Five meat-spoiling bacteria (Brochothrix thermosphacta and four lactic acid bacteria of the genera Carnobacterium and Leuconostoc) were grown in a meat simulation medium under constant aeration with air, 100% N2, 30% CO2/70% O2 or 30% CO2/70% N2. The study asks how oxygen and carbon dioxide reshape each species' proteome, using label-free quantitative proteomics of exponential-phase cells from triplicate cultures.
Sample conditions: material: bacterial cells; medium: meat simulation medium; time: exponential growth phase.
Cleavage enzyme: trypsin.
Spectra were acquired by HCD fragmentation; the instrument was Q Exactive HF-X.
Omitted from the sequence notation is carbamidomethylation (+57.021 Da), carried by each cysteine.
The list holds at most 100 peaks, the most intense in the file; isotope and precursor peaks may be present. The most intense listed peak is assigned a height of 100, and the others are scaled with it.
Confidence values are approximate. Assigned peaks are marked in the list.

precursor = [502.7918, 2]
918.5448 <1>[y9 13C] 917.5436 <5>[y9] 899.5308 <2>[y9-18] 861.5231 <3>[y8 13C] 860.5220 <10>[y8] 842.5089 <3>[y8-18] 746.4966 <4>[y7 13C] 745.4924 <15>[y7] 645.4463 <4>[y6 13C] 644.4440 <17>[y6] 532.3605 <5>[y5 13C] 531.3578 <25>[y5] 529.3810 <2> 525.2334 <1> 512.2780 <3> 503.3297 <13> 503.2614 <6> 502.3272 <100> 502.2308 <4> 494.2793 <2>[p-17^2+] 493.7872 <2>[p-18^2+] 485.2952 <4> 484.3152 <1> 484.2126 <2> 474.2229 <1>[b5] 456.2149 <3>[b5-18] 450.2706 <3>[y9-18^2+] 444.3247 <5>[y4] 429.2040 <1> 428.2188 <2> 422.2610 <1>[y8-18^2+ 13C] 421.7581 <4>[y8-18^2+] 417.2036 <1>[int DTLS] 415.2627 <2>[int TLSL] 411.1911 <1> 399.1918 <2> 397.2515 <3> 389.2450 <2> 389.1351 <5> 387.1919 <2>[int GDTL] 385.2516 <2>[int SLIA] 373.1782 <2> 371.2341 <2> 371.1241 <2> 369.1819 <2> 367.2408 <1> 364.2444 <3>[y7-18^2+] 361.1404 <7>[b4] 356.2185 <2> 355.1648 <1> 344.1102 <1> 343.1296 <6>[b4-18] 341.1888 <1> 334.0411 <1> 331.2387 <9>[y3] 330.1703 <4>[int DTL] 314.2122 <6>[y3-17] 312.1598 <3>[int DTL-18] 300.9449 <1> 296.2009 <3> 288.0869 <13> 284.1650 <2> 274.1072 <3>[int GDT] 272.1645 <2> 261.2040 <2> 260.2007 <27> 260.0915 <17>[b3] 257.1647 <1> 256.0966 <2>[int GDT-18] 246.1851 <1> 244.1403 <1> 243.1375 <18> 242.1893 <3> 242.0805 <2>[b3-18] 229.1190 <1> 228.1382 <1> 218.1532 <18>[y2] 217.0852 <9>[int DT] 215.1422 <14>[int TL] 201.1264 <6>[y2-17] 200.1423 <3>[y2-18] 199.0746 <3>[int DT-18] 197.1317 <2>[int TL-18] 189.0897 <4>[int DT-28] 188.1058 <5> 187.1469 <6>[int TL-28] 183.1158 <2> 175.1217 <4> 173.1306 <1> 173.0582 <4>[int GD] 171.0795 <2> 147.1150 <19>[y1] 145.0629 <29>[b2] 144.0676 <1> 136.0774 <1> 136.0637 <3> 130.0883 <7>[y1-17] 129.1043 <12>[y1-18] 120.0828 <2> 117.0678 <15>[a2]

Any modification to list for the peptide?
No.

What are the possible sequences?
SGDTLSLIAK (confidence 99%)

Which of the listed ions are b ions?
b2, b3, b4 and b5.

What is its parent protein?
LysM domain-containing protein (CNY62_11340, A0A1D2LCL3, Brochothrix thermosphacta), residues 41 to 50 (not unique: other genes encoding it, 1).